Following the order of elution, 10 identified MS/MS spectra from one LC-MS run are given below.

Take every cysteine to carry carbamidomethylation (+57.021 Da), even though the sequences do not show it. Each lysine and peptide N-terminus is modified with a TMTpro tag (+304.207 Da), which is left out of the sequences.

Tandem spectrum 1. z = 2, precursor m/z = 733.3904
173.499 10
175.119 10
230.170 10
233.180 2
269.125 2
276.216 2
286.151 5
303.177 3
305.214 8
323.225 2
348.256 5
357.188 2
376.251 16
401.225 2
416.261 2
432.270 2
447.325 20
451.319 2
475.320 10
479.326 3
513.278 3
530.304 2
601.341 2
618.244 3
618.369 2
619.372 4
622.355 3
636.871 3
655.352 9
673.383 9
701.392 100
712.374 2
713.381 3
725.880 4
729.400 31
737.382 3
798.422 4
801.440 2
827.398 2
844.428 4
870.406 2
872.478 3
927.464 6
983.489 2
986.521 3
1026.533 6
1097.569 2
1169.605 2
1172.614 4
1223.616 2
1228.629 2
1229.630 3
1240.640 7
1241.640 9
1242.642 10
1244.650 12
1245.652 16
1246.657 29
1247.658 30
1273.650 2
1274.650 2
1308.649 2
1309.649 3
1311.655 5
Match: AVM(ox)DQANLQR (99%)
Mass error: -1.2 ppm
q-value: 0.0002
Protein's organism: Rattus norvegicus
Stretches of unproven order: none
Peak labels: 175.119 y1+; 286.151 y2-NH3+; 303.177 y2+; 305.214 cleaved tag; 348.256 a1+; 376.251 b1+; 416.261 y3+; 447.325 a2+; 475.320 b2+; 513.278 y4-NH3+; 530.304 y4+; 601.341 y5+; 622.355 b3+; 673.383 b4-CH4SO+; 701.392 prec-CH4SO++; 712.374 y6-NH3+; 729.400 y6+; 737.382 b4+; 801.440 b5-CH4SO+; 827.398 y7-NH3+; 844.428 y7+; 872.478 b6-CH4SO+; 927.464 y8-CH4SO+; 986.521 b7-CH4SO+; 1026.533 y9-CH4SO+; 1273.650 b9-H2O+; 1274.650 b9-H2O+ iso1

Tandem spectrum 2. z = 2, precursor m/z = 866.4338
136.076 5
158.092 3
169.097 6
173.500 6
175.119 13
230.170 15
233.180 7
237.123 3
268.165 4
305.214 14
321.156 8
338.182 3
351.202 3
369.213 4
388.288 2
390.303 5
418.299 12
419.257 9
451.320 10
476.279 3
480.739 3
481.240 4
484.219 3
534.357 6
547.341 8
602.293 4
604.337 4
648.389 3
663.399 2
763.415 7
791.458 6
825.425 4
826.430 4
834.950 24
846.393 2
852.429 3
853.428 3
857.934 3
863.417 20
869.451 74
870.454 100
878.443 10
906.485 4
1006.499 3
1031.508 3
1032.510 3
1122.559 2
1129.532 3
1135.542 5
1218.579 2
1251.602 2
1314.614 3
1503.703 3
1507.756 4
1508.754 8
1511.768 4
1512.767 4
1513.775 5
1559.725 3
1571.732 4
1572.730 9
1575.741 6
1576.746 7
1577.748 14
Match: NGQGSDPAVTYYR (99%)
Mass error: -1.0 ppm
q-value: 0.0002
Protein's organism: Rattus norvegicus
Stretches of unproven order: G4-D6, P7-A8, T10-Y11
Peak labels: 136.076 Imm-Y; 158.092 y1-NH3+; 175.119 y1+; 268.165 internal PAV; 305.214 cleaved tag; 321.156 y2-NH3+; 338.182 y2+; 369.213 internal PAVT; 419.257 b1+; 476.279 b2+; 484.219 y3-NH3+; 602.293 y4+; 604.337 b3+; 846.393 b6-NH3+; 852.429 y7-NH3+; 853.428 y7-NH3+ iso1; 863.417 b6+; 869.451 y7+; 1031.508 b8+; 1032.510 b8+ iso1

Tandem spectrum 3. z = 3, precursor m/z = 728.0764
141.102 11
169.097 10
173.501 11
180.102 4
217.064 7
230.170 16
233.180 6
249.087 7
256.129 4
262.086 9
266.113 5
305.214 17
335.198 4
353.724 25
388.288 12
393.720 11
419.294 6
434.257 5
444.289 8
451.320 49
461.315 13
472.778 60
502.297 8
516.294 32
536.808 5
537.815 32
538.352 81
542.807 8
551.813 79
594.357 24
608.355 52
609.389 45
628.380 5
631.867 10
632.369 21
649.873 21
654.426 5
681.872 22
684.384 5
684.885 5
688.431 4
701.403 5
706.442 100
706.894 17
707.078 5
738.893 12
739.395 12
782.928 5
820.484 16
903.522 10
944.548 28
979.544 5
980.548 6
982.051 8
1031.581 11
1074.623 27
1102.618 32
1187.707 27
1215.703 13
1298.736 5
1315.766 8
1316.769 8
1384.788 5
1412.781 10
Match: RPISADSAIM(ox)NPASK (99%)
Mass error: +0.0 ppm
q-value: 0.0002
Protein's organism: Rattus norvegicus
Stretches of unproven order: P2-D6
Peak labels: 141.102 internal PA-CO; 169.097 internal PA; 256.129 internal PAS; 262.086 internal M(ox)N; 305.214 cleaved tag; 353.724 y4++; 451.320 y1+; 461.315 b1+; 472.778 b6++; 516.294 b7++; 538.352 y2+; 542.807 b8-H2O++; 551.813 b8++; 608.355 b9++; 609.389 y3+; 654.426 b3-NH3+; 681.872 b10++; 688.431 y4-H2O+; 706.442 y4+; 738.893 b11++; 739.395 b11++ iso1; 820.484 y5+; 903.522 y6-CH4SO+; 944.548 b6+; 1031.581 b7+; 1074.623 a8+; 1102.618 b8+; 1187.707 a9+; 1215.703 b9+; 1298.736 b10-CH4SO+; 1412.781 b11-CH4SO+

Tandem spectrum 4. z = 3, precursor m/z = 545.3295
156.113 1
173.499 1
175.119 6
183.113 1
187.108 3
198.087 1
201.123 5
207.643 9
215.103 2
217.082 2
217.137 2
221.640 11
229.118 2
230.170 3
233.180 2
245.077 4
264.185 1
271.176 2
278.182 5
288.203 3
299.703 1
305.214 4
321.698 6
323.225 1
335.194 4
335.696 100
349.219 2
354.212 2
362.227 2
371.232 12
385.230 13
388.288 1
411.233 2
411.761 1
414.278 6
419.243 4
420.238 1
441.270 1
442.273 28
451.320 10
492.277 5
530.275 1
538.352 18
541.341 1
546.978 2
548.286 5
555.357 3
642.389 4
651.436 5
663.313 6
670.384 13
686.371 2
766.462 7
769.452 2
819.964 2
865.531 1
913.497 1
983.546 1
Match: HLDVVDLSK (99%)
Mass error: -1.8 ppm
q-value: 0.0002
Protein's organism: Rattus norvegicus
Stretches of unproven order: none
Peak labels: 183.113 internal LS-H2O; 187.108 internal DV-CO; 201.123 internal LS; 215.103 internal DV; 221.640 b1++; 229.118 internal LD; 278.182 b2++; 305.214 cleaved tag; 335.696 b3++; 385.230 b4++; 414.278 a1+; 442.273 b1+; 451.320 y1+; 492.277 b6++; 538.352 y2+; 555.357 b2+; 642.389 a3+; 651.436 y3+; 670.384 b3+; 766.462 y4+; 769.452 b4+; 865.531 y5+; 983.546 b6+

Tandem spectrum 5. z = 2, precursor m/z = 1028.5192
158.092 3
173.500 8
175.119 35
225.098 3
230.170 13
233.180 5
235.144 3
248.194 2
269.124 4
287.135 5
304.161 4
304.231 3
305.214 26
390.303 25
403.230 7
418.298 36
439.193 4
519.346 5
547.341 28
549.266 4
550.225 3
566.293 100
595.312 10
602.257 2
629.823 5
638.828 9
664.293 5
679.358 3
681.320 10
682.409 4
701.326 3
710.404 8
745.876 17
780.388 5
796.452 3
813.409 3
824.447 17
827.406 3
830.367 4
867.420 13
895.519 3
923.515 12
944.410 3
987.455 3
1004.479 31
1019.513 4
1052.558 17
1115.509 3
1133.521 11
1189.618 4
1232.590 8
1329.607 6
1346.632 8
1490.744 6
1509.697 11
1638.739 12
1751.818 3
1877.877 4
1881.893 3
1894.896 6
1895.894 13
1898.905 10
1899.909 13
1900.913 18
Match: IEYNVEHSVDYVER (99%)
Mass error: +0.2 ppm
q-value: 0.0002
Protein's organism: Rattus norvegicus
Stretches of unproven order: none
Peak labels: 158.092 y1-NH3+; 175.119 y1+; 225.098 internal HS; 287.135 y2-NH3+; 304.161 y2+; 305.214 cleaved tag; 390.303 a1+; 403.230 y3+; 418.298 b1+; 439.193 internal HSVD; 519.346 a2+; 547.341 b2+; 549.266 y4-NH3+; 566.293 y4+; 595.312 b7++; 629.823 b8-H2O++; 638.828 b8++; 664.293 y5-NH3+; 679.358 b9-H2O++; 681.320 y5+; 682.409 a3+; 710.404 b3+; 745.876 b10++; 780.388 y6+; 796.452 a4+; 824.447 b4+; 827.406 b11++; 867.420 y7+; 895.519 a5+; 923.515 b5+; 987.455 y8-NH3+; 1004.479 y8+; 1019.513 prec-H2O++; 1052.558 b6+; 1115.509 y9-H2O+; 1133.521 y9+; 1189.618 b7+; 1232.590 y10+; 1329.607 y11-NH3+; 1346.632 y11+; 1490.744 b10+; 1509.697 y12+; 1638.739 y13+

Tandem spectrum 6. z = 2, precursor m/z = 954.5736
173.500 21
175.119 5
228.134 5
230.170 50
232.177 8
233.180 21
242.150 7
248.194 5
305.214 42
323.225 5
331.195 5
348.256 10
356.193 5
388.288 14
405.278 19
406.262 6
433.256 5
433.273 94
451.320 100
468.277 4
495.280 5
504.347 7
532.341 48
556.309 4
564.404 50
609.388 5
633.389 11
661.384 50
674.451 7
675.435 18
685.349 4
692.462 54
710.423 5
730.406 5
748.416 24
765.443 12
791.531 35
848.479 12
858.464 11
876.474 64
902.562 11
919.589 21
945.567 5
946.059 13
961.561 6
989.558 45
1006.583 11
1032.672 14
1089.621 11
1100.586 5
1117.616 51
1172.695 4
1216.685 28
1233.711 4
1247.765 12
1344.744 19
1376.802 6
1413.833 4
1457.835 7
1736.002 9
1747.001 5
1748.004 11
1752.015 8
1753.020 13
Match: QVESQLQVQLK (99%)
Mass error: -0.6 ppm
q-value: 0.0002
Stretches of unproven order: none
Peak labels: 228.134 internal QV; 242.150 internal QL; 305.214 cleaved tag; 356.193 internal QVQ; 405.278 a1+; 433.273 b1+; 451.320 y1+; 504.347 a2+; 532.341 b2+; 564.404 y2+; 633.389 a3+; 661.384 b3+; 674.451 y3-H2O+; 675.435 y3-NH3+; 692.462 y3+; 730.406 b4-H2O+; 748.416 b4+; 791.531 y4+; 848.479 a5+; 858.464 b5-H2O+; 876.474 b5+; 902.562 y5-NH3+; 919.589 y5+; 945.567 prec-H2O++; 946.059 prec-NH3++; 961.561 a6+; 989.558 b6+; 1032.672 y6+; 1089.621 a7+; 1100.586 b7-NH3+; 1117.616 b7+; 1216.685 b8+; 1247.765 y8+; 1344.744 b9+; 1376.802 y9+; 1457.835 b10+

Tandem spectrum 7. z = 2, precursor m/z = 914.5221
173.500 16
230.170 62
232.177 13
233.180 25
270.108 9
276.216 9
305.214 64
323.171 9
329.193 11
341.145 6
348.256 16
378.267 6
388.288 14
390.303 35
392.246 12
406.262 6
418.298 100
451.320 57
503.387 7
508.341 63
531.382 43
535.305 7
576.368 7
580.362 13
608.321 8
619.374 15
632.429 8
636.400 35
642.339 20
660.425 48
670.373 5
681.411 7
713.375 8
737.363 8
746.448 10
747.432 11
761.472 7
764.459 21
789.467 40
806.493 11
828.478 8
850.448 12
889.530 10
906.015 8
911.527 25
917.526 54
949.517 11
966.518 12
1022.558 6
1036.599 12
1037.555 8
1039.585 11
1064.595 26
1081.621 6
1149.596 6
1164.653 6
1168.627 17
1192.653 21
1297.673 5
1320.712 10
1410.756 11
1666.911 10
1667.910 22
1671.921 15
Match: LLEEQFQQGK (99%)
Mass error: -5.0 ppm
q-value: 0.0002
Stretches of unproven order: none
Peak labels: 305.214 cleaved tag; 390.303 a1+; 418.298 b1+; 451.320 y1+; 503.387 a2+; 508.341 y2+; 531.382 b2+; 619.374 y3-NH3+; 632.429 a3+; 636.400 y3+; 660.425 b3+; 746.448 y4-H2O+; 747.432 y4-NH3+; 761.472 a4+; 764.459 y4+; 789.467 b4+; 889.530 a5+; 906.015 prec-NH3++; 911.527 y5+; 917.526 b5+; 1022.558 y6-NH3+; 1036.599 a6+; 1039.585 y6+; 1064.595 b6+; 1164.653 a7+; 1168.627 y7+; 1192.653 b7+; 1297.673 y8+; 1320.712 b8+; 1410.756 y9+

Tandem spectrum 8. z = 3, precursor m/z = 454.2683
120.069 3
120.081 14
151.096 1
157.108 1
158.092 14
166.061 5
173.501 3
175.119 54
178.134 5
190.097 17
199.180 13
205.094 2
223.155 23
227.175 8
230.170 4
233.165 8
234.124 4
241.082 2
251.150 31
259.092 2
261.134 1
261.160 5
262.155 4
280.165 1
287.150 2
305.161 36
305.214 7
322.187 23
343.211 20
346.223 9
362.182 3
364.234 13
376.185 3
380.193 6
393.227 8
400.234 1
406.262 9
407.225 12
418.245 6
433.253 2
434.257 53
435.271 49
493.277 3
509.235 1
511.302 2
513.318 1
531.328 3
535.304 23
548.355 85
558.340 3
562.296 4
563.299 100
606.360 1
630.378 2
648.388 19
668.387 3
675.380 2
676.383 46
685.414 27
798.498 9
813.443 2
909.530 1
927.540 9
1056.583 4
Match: EELHLIFR (99%)
Mass error: -0.3 ppm
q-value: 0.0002
Protein's organism: Rattus norvegicus
Stretches of unproven order: none
Peak labels: 120.081 Imm-F; 157.108 y1-H2O+; 158.092 y1-NH3+; 175.119 y1+; 199.180 internal LI-CO; 223.155 internal LH-CO; 227.175 internal LI; 233.165 internal IF-CO; 251.150 internal LH; 261.160 internal IF; 305.161 y2-NH3+; 305.214 cleaved tag; 322.187 y2+; 343.211 y5++; 362.182 internal ELH-H2O; 364.234 internal LHL; 380.193 internal ELH; 406.262 a1+; 407.225 b4++; 418.245 y3-NH3+; 434.257 b1+; 435.271 y3+; 493.277 internal ELHL; 511.302 b6-H2O++; 531.328 y4-NH3+; 535.304 a2+; 548.355 y4+; 563.299 b2+; 648.388 a3+; 668.387 y5-NH3+; 676.383 b3+; 685.414 y5+; 798.498 y6+; 813.443 b4+; 909.530 y7-H2O+; 927.540 y7+

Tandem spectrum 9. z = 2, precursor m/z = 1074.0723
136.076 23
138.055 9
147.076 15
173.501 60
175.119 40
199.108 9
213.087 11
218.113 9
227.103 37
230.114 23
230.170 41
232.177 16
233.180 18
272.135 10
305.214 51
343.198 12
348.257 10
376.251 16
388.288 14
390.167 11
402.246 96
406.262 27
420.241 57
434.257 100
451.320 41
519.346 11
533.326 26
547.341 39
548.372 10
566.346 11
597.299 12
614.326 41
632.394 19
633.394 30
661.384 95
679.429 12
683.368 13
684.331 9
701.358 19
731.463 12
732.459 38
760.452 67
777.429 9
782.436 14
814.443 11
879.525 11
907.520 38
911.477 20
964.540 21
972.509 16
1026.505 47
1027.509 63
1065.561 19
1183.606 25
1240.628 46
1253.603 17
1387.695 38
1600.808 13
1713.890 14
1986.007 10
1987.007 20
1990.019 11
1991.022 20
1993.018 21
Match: ELNVFGPNGTLSPDLNR (99%)
Mass error: -2.0 ppm
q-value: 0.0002
Protein's organism: Rattus norvegicus
Stretches of unproven order: P7-N8, G9-T10, P13-D14, L15-N16
Peak labels: 175.119 y1+; 213.087 internal PD; 272.135 y2-NH3+; 305.214 cleaved tag; 402.246 y3+; 406.262 a1+; 434.257 b1+; 519.346 a2+; 547.341 b2+; 597.299 y5-NH3+; 614.326 y5+; 633.394 a3+; 661.384 b3+; 684.331 y6-NH3+; 701.358 y6+; 732.459 a4+; 760.452 b4+; 814.443 y7+; 879.525 a5+; 907.520 b5+; 964.540 b6+; 972.509 y9+; 1065.561 prec-NH3++; 1183.606 y11+; 1240.628 y12+; 1387.695 y13+; 1600.808 y15+; 1713.890 y16+

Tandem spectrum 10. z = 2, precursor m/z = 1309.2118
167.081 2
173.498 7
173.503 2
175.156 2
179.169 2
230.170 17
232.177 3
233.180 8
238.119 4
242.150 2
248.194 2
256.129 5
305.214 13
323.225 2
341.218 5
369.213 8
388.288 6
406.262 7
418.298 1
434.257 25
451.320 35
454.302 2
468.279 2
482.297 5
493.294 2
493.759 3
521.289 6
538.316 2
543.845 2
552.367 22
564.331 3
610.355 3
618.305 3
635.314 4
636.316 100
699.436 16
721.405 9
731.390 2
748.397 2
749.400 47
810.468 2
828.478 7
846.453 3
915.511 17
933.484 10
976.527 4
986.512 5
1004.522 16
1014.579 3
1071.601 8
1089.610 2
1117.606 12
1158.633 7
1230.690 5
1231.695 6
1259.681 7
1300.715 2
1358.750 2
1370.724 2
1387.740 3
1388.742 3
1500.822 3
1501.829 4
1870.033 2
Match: ESDLPSAILQTSGVSEFTK (99%)
Mass error: -2.0 ppm
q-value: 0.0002
Protein's organism: Rattus norvegicus
Stretches of unproven order: none
Peak labels: 238.119 internal PSA-H2O; 242.150 internal LQ; 256.129 internal PSA; 305.214 cleaved tag; 369.213 internal LPSA; 406.262 a1+; 434.257 b1+; 451.320 y1+; 482.297 internal PSAIL; 493.294 a2+; 521.289 b2+; 552.367 y2+; 610.355 internal PSAILQ; 618.305 b3-H2O+; 636.316 b3+; 699.436 y3+; 721.405 a4+; 731.390 b4-H2O+; 749.400 b4+; 810.468 y4-H2O+; 828.478 y4+; 846.453 b5+; 915.511 y5+; 933.484 b6+; 976.527 a7+; 986.512 b7-H2O+; 1004.522 b7+; 1014.579 y6+; 1071.601 y7+; 1089.610 a8+; 1117.606 b8+; 1158.633 y8+; 1230.690 b9+; 1231.695 b9+ iso1; 1259.681 y9+; 1358.750 b10+; 1370.724 y10-NH3+; 1387.740 y10+; 1388.742 y10+ iso1; 1500.822 y11+; 1501.829 y11+ iso1

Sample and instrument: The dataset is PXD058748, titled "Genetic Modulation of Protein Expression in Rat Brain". The material is from Rattus norvegicus. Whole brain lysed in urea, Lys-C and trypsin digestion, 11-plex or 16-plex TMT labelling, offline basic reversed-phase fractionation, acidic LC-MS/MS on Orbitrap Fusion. Sample details: material: whole brain. Proteins were subjected to digestion with trypsin. Acquisition: HCD on Orbitrap Fusion.